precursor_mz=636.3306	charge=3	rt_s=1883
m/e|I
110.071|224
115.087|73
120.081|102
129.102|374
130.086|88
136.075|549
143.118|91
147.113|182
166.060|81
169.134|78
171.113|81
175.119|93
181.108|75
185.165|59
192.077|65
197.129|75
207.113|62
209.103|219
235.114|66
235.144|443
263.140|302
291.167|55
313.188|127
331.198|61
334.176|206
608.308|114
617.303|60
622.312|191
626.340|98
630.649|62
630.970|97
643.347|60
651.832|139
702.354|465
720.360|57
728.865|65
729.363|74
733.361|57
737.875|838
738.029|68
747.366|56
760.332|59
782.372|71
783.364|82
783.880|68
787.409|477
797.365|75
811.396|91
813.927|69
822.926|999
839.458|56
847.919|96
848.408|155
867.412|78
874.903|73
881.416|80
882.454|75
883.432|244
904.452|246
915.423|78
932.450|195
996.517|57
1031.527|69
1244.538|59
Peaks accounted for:
mz,ion
175.119,y1
608.308,y10²⁺
651.832,y11²⁺
702.354,y12²⁺
737.875,y13²⁺
787.409,y14²⁺
822.926,y15²⁺
904.452,y16²⁺
263.140,b2
334.176,b3
313.188,y5-NH3²⁺
882.454,y7-NH3
728.865,y13-H2O²⁺
729.363,y13-NH3²⁺
813.927,y15-H2O²⁺
235.144,a2
630.649,precursor-NH3³⁺
143.118,AV-CO internal
171.113,AV internal
136.075,Y immonium
Suggested sequence: VYAVATSTNTPC[Carbamidomethyl]TRIPR (0.99)
Error: -1.6 ppm
Explained intensity: 56%
Cleavages seen: 8 of 16
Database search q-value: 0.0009
Measured neutral mass: 1905.970 Da
Residues whose order the peaks leave open: T8-P16

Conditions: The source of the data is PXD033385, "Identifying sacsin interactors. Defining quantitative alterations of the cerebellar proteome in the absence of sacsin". Species listed for the study: Homo sapiens and Mus musculus. Sample details: strain: C57BL/6; material: cerebellum; genotype: wild type; extract: whole tissue lysate (8 M urea); method: Orbitrap Exploris 480. The peptides come from proteins digested with trypsin. Fragmented by HCD.